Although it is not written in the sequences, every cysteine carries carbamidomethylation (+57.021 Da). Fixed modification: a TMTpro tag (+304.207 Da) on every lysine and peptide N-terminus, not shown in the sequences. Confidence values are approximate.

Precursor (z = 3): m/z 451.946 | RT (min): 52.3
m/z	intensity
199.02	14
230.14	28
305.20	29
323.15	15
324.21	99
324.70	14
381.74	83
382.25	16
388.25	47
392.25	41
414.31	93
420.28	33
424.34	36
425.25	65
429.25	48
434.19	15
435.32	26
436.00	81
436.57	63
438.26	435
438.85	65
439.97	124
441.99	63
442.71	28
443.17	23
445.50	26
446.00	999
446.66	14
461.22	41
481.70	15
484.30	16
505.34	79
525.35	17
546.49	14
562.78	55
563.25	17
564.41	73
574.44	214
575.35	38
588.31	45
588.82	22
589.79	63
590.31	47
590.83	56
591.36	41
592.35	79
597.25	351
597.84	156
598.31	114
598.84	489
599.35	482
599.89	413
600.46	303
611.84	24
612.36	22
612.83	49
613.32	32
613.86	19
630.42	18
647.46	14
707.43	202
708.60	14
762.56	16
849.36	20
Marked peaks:
- 392.25: b1 +S
- 435.32: a2
- 446.00: p-H2O(3+)
Candidate: SATEPLK
ID confidence: 0.35
Observed mass: 1352.816 Da

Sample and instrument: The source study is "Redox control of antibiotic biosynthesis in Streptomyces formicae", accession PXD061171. The biological material was derived from Streptomyces formicae. Experimental condition: material: whole-cell biomass; medium: SFM agar; time: 5 days growth. Protein digestion was performed with trypsin. The fragmentation method was CID, and the measurements were made on Orbitrap Eclipse. The fragment scans are low resolution (about ±0.5 m/z).